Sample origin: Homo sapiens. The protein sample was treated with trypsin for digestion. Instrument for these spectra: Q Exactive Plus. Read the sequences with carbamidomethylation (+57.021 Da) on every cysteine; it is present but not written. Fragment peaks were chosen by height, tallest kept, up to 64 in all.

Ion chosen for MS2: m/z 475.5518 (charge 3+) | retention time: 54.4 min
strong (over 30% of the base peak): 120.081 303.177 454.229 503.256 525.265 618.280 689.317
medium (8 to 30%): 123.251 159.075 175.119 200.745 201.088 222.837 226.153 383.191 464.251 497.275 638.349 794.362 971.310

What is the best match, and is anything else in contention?
* AS[Phospho]LEAAIADAEQR (99%)

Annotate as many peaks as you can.
175.119,y1
201.088,int. EA
303.177,y2
383.191,b4-98
454.229,b5-98
503.256,y4
525.265,b6-98
618.280,y5
638.349,b7-98
689.317,y6

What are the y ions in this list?
y1, y2, y4, y5 and y6.